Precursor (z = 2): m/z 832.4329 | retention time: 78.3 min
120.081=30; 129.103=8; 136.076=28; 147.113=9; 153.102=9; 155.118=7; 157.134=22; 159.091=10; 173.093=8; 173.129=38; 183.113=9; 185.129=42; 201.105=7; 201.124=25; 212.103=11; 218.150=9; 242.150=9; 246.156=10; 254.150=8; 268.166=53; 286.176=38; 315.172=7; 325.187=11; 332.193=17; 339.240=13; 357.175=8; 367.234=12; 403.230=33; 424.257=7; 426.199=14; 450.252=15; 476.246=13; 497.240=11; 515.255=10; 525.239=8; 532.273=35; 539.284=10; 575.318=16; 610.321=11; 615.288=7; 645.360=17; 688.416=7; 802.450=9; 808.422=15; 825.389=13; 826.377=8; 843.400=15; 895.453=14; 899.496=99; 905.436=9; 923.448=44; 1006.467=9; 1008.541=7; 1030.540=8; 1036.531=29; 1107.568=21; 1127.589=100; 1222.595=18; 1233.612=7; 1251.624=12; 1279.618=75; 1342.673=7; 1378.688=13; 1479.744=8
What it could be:
#1 IATVGDAIS(fo)YIEANAK, probability 90%
Calculated mass: 1662.8465 Da
Precursor error: +2.9 ppm
Matched intensity: 52%
Taxon: Segatella baroniae
Observed mass: 1662.851 Da
Residues whose order the peaks leave open: I1-A2
Fragment ions:
120.081=30 <unknown>; 129.103=8 <y1-H2O>; 136.076=28 <immonium Y>; 147.113=9 <y1>; 153.102=9 <unknown>; 155.118=7 <unknown>; 157.134=22 <a2>; 159.091=10 <unknown>; 173.093=8 <int. AT>; 173.129=38 <unknown>; 183.113=9 <unknown>; 185.129=42 <b2>; 201.105=7 <unknown>; 201.124=25 <y2-NH3>; 212.103=11 <unknown>; 218.150=9 <y2>; 242.150=9 <unknown>; 246.156=10 <unknown>; 254.150=8 <unknown>; 268.166=53 <b3-H2O>; 286.176=38 <b3>; 315.172=7 <unknown>; 325.187=11 <unknown>; 332.193=17 <y3>; 339.240=13 <unknown>; 357.175=8 <int. GDAI>; 367.234=12 <b4-H2O>; 403.230=33 <y4>; 424.257=7 <b5-H2O>; 426.199=14 <unknown>; 450.252=15 <unknown>; 476.246=13 <unknown>; 497.240=11 <unknown>; 515.255=10 <unknown>; 525.239=8 <unknown>; 532.273=35 <y5>; 539.284=10 <b6-H2O>; 575.318=16 <unknown>; 610.321=11 <b7-H2O>; 615.288=7 <unknown>; 645.360=17 <y6>; 688.416=7 <unknown>; 802.450=9 <unknown>; 808.422=15 <y7>; 825.389=13 <unknown>; 826.377=8 <unknown>; 843.400=15 <unknown>; 895.453=14 <unknown>; 899.496=99 <unknown>; 905.436=9 <y8-H2O>; 923.448=44 <y8>; 1006.467=9 <unknown>; 1008.541=7 <unknown>; 1030.540=8 <unknown>; 1036.531=29 <y9>; 1107.568=21 <y10>; 1127.589=100 <unknown>; 1222.595=18 <y11>; 1233.612=7 <unknown>; 1251.624=12 <unknown>; 1279.618=75 <y12>; 1342.673=7 <unknown>; 1378.688=13 <y13>; 1479.744=8 <y14>

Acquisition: Taxon: Segatella baroniae B14. Sample conditions: strain: B14; material: cells; medium: M2-B. Cleaved with trypsin. These are HCD spectra acquired on Q Exactive HF.